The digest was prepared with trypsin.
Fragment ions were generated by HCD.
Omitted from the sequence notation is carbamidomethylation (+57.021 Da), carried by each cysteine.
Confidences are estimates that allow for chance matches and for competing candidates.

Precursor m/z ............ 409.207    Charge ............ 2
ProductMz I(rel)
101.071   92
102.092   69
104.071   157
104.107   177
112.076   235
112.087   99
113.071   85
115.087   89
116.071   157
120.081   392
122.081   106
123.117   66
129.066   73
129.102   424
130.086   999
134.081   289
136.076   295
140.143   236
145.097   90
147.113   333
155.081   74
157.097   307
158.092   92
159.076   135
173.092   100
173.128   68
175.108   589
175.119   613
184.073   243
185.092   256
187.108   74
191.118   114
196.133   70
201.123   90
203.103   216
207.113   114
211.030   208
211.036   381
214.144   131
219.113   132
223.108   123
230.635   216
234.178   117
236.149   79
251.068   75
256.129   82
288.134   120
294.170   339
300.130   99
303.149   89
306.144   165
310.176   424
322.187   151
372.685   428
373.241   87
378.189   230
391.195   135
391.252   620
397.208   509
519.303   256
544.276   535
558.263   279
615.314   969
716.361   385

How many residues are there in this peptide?
The peptide has 7 residues.

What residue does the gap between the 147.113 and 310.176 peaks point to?
The difference is 163.063, which corresponds to tyrosine (Y), residue mass 163.063.

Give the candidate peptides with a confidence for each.
1. TTAFSYK: 0.99

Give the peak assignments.
130.086 = y1-NH3+, 615.314 = y5+, 175.108 = a2+, 544.276 = y4+, 397.208 = y3+, 310.176 = y2+, 129.102 = y1-H2O+, 120.081 = imm(F), 716.361 = y6+, 147.113 = y1+, 136.076 = imm(Y), 185.092 = b2-H2O+, 203.103 = b2+, 306.144 = int AFS, 288.134 = int AFS-H2O, 256.129 = b3-H2O+

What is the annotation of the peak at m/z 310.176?
Ion: y2+. m/z: 310.176. Corresponds to the last 2 residues (YK), charge 1+.

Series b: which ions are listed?
b2.

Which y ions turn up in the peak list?
y1, y2, y3, y4, y5 and y6.

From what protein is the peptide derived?
Vitellogenin-2 (VTG2, P02845, Gallus gallus), residues 217 to 223; it is shared, with other genes numbering 1.